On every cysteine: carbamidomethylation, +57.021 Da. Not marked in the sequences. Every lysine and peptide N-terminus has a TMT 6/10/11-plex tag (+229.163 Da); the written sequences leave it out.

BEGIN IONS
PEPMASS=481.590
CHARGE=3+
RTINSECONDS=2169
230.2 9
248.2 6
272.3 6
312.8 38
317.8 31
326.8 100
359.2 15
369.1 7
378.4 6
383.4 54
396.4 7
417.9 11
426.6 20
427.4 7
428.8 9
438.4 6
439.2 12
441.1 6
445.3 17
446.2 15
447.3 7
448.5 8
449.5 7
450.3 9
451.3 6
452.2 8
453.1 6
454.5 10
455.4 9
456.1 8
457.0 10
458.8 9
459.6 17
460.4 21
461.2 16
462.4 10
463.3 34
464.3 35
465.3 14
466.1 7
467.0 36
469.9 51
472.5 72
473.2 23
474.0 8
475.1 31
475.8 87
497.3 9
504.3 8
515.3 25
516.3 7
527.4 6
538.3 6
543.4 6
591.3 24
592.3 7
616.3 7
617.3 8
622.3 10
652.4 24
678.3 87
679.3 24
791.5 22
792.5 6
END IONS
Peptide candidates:
- TPSHLSSNSQR (prob. 99%)
Modifications: only the fixed ones
Bonds covered: 6 of 10
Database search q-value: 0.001
Species: Homo sapiens
Observed mass: 1441.748 Da
Order not fixed by the main ion series: T1-S3, S9-R11
Ion assignments: b4++ at 326.8, b5++ at 383.4, y7++ at 396.4, b6-H2O++ at 417.9, b6++ at 426.6, p-H2O+++ at 475.8, b3-H2O at 497.3, y4 at 504.3, b3 at 515.3, b3 isotope at 516.3, b8++ at 527.4, y5 at 591.3, y5 isotope at 592.3, b4 at 652.4, y6 at 678.3, y6 isotope at 679.3, y7 at 791.5, y7 isotope at 792.5

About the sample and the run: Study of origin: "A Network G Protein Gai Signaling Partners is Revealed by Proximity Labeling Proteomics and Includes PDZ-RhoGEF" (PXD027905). Sampled organism(s): Homo sapiens. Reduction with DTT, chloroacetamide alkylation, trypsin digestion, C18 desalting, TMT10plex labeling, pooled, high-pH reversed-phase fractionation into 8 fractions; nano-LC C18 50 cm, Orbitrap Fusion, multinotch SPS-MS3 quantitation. Digest: trypsin. Fragmentation by CID; spectra measured on Orbitrap Fusion. Fragment masses are of low resolution, good to about 0.5 m/z.